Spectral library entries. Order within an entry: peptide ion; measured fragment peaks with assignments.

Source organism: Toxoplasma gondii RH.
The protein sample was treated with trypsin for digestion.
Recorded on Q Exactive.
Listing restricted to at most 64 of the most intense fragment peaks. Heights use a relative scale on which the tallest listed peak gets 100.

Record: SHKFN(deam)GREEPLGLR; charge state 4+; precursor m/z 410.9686
| 115.09 | 6 |
| 116.07 | 9 |
| 120.08 | 26 | (Imm-F)
| 129.10 | 25 |
| 130.09 | 4 |
| 136.08 | 2 |
| 143.12 | 13 | (int LG-CO)
| 152.08 | 3 |
| 156.11 | 2 |
| 157.13 | 3 |
| 158.09 | 16 | (y_1-NH3)
| 166.06 | 2 |
| 167.09 | 2 |
| 171.11 | 3 | (int LG)
| 171.15 | 2 |
| 173.13 | 4 |
| 175.12 | 48 | (y_1)
| 179.09 | 2 |
| 183.15 | 2 |
| 195.09 | 6 |
| 197.10 | 11 | (a_2)
| 207.09 | 5 | (b_2-H2O)
| 208.07 | 12 |
| 210.83 | 2 |
| 215.12 | 2 |
| 225.10 | 56 | (b_2)
| 226.12 | 2 |
| 236.64 | 2 |
| 241.63 | 2 | (b_4-H2O++)
| 266.16 | 3 | (int HK)
| 271.18 | 6 | (y_2-NH3)
| 285.15 | 6 |
| 288.20 | 13 | (y_2)
| 308.15 | 13 | (b_5++)
| 310.19 | 8 |
| 328.20 | 6 | (y_3-NH3)
| 345.23 | 100 | (y_3)
| 353.19 | 6 | (b_3)
| 353.51 | 2 |
| 362.84 | 6 | (b_9+++)
| 379.85 | 2 |
| 380.19 | 2 |
| 401.29 | 2 |
| 444.22 | 7 |
| 458.31 | 18 | (y_4)
| 472.22 | 9 | (int GREE)
| 500.25 | 7 |
| 513.79 | 14 | (y_9++)
| 515.79 | 3 |
| 529.76 | 2 |
| 543.75 | 16 | (b_9++)
| 555.36 | 7 | (y_5)
| 569.27 | 8 |
| 571.30 | 2 | (y_10++)
| 587.24 | 3 |
| 592.28 | 2 | (b_10++)
| 734.31 | 8 |
| 831.36 | 5 |
| 834.41 | 3 |
| 862.41 | 9 |
| 959.45 | 6 |
ID confidence: very strong, 99%

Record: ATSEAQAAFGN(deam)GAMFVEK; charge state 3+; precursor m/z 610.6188
| 129.10 | 64 | (y_1-H2O)
| 145.10 | 30 | (a_2)
| 147.11 | 35 | (y_1)
| 166.09 | 26 |
| 173.09 | 27 | (b_2)
| 175.12 | 78 |
| 200.10 | 29 | (int AQ)
| 217.08 | 29 | (int SE)
| 228.13 | 79 |
| 258.15 | 36 | (y_2-H2O)
| 276.16 | 39 | (y_2)
| 321.19 | 41 |
| 375.23 | 36 | (y_3)
| 385.26 | 78 |
| 522.29 | 67 | (y_4)
| 572.35 | 71 |
| 602.81 | 36 |
| 653.33 | 71 | (y_5)
| 659.30 | 30 | (b_7)
| 781.39 | 81 | (y_7)
| 873.44 | 100 |
| 896.42 | 33 | (y_8)
| 953.44 | 75 | (y_9)
| 1100.51 | 38 | (y_10)
| 1866.67 | 32 |
ID confidence: very strong, 99%

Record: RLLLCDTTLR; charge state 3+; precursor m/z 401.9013
| 84.08 | 8 |
| 86.10 | 100 | (Imm-L/I)
| 87.06 | 5 |
| 88.04 | 7 | (Imm-D)
| 110.07 | 6 |
| 112.09 | 4 | (Imm-R-NH3)
| 116.07 | 12 |
| 120.08 | 10 |
| 128.11 | 6 |
| 129.10 | 17 |
| 130.09 | 4 |
| 131.03 | 2 |
| 143.08 | 4 |
| 147.11 | 4 |
| 156.11 | 2 |
| 157.11 | 4 | (y_1-H2O)
| 158.09 | 8 | (y_1-NH3)
| 159.09 | 8 |
| 161.09 | 4 |
| 170.06 | 6 |
| 173.13 | 98 |
| 175.12 | 45 | (y_1)
| 185.17 | 4 |
| 187.14 | 7 | (int TL-CO)
| 189.09 | 4 |
| 199.18 | 13 | (int LL-CO)
| 201.12 | 24 |
| 215.14 | 2 | (int TL)
| 225.17 | 2 |
| 227.18 | 9 | (int LL)
| 242.20 | 4 | (a_2)
| 245.13 | 5 |
| 262.15 | 5 |
| 270.19 | 15 | (b_2)
| 271.18 | 4 | (y_2-NH3)
| 272.18 | 2 |
| 288.20 | 13 | (y_2)
| 314.21 | 2 |
| 355.28 | 23 | (a_3)
| 358.21 | 2 |
| 366.25 | 2 | (b_3-NH3)
| 375.24 | 18 |
| 383.28 | 55 | (b_3)
| 389.25 | 19 | (y_3)
| 446.27 | 4 |
| 454.28 | 4 |
| 468.37 | 14 | (a_4)
| 488.32 | 24 |
| 490.30 | 20 | (y_4)
| 496.36 | 24 | (b_4)
| 502.30 | 4 |
| 565.38 | 4 |
| 571.38 | 2 | (a_5)
| 587.31 | 6 | (y_5-H2O)
| 599.37 | 6 | (b_5)
| 601.40 | 57 |
| 601.52 | 2 |
| 605.32 | 11 | (y_5)
| 615.39 | 2 |
| 690.33 | 9 | (y_6-H2O)
| 708.34 | 10 | (y_6)
| 714.40 | 9 | (b_6)
| 789.43 | 6 |
| 805.39 | 2 |
ID confidence: very strong, 99%